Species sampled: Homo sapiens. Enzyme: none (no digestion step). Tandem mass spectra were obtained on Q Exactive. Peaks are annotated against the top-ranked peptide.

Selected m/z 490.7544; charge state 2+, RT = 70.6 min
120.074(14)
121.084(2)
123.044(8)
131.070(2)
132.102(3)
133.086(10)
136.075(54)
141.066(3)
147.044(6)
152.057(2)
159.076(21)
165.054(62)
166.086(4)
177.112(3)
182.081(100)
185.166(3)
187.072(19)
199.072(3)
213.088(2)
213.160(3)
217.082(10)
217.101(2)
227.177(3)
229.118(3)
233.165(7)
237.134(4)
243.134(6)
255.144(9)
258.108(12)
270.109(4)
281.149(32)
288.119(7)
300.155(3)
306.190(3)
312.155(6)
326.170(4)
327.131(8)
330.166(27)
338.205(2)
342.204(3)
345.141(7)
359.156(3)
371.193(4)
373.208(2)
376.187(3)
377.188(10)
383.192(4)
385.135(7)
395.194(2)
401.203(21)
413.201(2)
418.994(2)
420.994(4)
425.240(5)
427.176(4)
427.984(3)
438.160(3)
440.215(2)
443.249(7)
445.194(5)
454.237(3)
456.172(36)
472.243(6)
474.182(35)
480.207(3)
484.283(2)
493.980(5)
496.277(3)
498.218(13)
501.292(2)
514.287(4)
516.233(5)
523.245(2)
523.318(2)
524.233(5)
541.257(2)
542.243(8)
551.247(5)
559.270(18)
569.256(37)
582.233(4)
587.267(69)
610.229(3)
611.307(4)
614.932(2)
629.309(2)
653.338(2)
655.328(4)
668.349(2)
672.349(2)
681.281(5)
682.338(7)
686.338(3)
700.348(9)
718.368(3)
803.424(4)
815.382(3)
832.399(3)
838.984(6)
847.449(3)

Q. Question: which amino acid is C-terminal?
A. Residue: tyrosine (Y).

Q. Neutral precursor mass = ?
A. Take the m/z, subtract 1.00728, multiply what remains by 2, and you get 979.494 Da.

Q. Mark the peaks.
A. 136.08 = imm Y; 159.08 = a2; 182.08 = y1; 185.17 = internal IV-CO; 187.07 = b2; 199.07 = internal SE-H2O; 213.16 = internal IV; 217.08 = internal SE; 227.18 = internal LI; 243.13 = internal EL; 258.11 = b3; 270.11 = internal ASE-H2O; 281.15 = y2; 288.12 = internal ASE; 312.16 = internal SEL-H2O; 327.13 = b4-H2O; 330.17 = internal SEL; 345.14 = b4; 359.16 = internal AASE; 401.20 = internal ASEL; 443.25 = internal SELI; 456.17 = b5-H2O; 474.18 = b5; 559.27 = a6; 569.26 = b6-H2O; 587.27 = b6; 682.34 = b7-H2O; 700.35 = b7; 847.45 = y8-H2O

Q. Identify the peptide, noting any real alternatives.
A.
1. DAASELIVY | near certain

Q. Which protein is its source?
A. Protein disulfide-isomerase TMX3 (TMX3, Q96JJ7), residues 169 to 177.

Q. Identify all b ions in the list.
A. b2, b3, b4, b5, b6 and b7.

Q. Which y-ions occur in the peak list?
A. y1 and y2.

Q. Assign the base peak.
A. Assignment for m/z 182.081: y1, i.e. the last residue (Y), charge 1+.